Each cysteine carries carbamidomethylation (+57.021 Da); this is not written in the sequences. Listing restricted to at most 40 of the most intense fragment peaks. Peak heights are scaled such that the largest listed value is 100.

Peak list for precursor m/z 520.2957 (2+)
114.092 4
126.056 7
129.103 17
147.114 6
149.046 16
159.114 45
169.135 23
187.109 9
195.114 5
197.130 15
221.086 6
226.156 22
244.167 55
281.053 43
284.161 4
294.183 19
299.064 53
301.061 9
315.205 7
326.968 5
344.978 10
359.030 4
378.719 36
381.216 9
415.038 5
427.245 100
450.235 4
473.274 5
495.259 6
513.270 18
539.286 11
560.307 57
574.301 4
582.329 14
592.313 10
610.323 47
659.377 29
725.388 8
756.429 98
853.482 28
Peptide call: SVPPVSSAAPK
Conf.: secure
PTMs: none; Monoisotopic mass: 1038.5710 Da; Mass error: +5.7 ppm; Matched intensity: 72%; From protein: YTH domain-containing family protein 3 (YTHDF3, Q7Z739); Neutral mass: 1038.577 Da; Order taken from the database: S1-V2, S7-A8
Matched peaks: 147.114 [y1], 244.167 [y2], 315.205 [y3], 473.274 [y5], 560.307 [y6], 659.377 [y7], 756.429 [y8], 378.719 [y8^2], 853.482 [y9], 427.245 [y9^2], 187.109 [b2], 284.161 [b3], 381.216 [b4], 725.388 [b8], 129.103 [y1-H2O], 226.156 [y2-H2O], 159.114 [a2], 169.135 [int VP-CO], 195.114 [int PP], 197.130 [int VP], 294.183 [int VPP], 513.270 [int PVSSAA], 539.286 [int PPVSSA]

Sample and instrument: The sample derives from Homo sapiens. MS2 fragmentation method: HCD.